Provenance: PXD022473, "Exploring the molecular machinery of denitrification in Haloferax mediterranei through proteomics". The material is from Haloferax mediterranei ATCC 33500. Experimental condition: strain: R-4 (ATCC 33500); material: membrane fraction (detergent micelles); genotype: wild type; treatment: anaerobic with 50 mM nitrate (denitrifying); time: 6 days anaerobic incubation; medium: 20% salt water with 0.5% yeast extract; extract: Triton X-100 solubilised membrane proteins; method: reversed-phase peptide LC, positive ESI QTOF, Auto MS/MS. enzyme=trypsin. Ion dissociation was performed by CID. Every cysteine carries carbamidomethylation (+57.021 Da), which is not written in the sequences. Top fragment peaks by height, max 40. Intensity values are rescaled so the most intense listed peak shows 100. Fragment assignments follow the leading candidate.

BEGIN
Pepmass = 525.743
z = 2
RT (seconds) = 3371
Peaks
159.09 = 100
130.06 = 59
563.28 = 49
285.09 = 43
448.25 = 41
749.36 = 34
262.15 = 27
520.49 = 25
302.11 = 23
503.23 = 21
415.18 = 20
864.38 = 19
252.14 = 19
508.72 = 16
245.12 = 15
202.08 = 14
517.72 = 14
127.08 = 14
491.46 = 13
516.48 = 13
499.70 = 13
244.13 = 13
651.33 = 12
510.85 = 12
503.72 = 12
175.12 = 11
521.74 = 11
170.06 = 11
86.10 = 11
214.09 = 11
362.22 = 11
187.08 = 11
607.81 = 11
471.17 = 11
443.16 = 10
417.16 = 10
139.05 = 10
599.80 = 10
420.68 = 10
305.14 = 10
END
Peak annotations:
Imm-W	159.09
y5	563.28
y4	448.25
y6	749.36
y2	262.15
b2	302.11
y7	864.38
y2-NH3	245.12
y1	175.12
Sequences that fit:
  WDWDSVSR 0.90
Backbone bonds with an ion: 6 of 7 | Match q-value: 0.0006 | Source protein: Respiratory nitrate reductase subunit alpha (narG, I3R9M9) | Protein positions: 100-107 | Organism: Haloferax mediterranei | Order not shown by the fragments: S5-V6